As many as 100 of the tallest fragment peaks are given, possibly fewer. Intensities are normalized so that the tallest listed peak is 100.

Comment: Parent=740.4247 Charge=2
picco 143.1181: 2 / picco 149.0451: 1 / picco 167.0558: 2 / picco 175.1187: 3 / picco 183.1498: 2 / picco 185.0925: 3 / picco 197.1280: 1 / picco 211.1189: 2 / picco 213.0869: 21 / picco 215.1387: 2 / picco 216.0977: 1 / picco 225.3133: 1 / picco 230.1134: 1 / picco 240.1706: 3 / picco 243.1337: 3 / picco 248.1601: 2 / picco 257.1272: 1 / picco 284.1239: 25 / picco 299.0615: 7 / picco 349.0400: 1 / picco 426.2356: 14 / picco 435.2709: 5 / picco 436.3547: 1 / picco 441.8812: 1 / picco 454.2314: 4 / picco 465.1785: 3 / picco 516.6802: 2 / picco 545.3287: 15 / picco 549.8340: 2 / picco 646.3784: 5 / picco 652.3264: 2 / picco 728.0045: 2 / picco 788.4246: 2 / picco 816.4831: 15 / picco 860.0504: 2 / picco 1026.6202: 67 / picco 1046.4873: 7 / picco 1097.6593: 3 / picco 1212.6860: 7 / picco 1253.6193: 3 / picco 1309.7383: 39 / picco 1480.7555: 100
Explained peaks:
mz,ion
1026.6202,y10+
1309.7383,y13+
284.1239,internal PDA
213.0869,internal PD
816.4831,y8+
545.3287,y5+
426.2356,a5+
1212.6860,y12+
646.3784,y6+
454.2314,b5+
1097.6593,y11+
185.0925,internal PS
240.1706,a3+
143.1181,a2+
215.1387,internal LT
248.1601,y2+
197.1280,internal LT-H2O
Possible identities:
  GLPDAPLGLTPSLTK - 99%
Formula: C67H114N16O21
Monoisotopic mass: 1478.8344 Da
Explained intensity: 59%
Backbone bonds with an ion: 8 of 14
Species: Mus musculus
Neutral mass: 1478.835 Da
Residues whose order the peaks leave open: G1-L2, P6-L7, G8-L9, P11-L13, T14-K15

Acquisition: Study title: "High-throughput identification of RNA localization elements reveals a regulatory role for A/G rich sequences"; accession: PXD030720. The sample is from Mus musculus. Experimental condition: material: RNA pull-down eluate from differentiated neuronal cell lysate; extract: desthiobiotinylated RNA affinity purification. Peptides were produced with trypsin as the protease. The mass spectrometer was Q Exactive HF. Peaks come from MaxQuant's processed lists, in which most multiply charged fragments are given as 1+.